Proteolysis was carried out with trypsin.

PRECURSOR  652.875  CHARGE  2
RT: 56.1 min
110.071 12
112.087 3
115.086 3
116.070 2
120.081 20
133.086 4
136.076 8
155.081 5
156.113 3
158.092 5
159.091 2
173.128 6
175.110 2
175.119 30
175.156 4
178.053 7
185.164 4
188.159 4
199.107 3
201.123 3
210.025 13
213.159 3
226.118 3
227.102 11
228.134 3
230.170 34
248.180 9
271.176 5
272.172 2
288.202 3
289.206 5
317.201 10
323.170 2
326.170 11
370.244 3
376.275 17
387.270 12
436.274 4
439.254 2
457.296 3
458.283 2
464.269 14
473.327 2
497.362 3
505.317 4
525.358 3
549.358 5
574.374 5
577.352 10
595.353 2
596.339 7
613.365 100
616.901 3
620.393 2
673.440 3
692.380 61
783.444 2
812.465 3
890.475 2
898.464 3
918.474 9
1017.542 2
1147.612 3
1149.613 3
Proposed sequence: (tmt)-SFIDPEVLR
How sure: 99%
Theoretical neutral mass: 1303.7339 Da
Matched intensity: 70%
Bond coverage: 7 of 8
Residues whose order the peaks leave open: P5-E6
What each peak is: 112.087 imm(R-17) | 120.081 imm(F) | 158.092 y1-17 | 175.119 y1 | 185.164 internal-VL-28 | 199.107 internal-PE-28 | 213.159 internal-VL | 227.102 internal-PE | 230.170 whole tag | 271.176 y2-17 | 288.202 y2 | 289.206 a1 | 317.201 b1 | 326.170 internal-IDP | 370.244 y3-17 | 387.270 y3 | 436.274 a2 | 439.254 internal-PEVL | 464.269 b2 | 549.358 a3 | 577.352 b3 | 595.353 y5-18 | 596.339 y5-17 | 613.365 y5 | 692.380 b4 | 890.475 a6 | 918.474 b6 | 1017.542 b7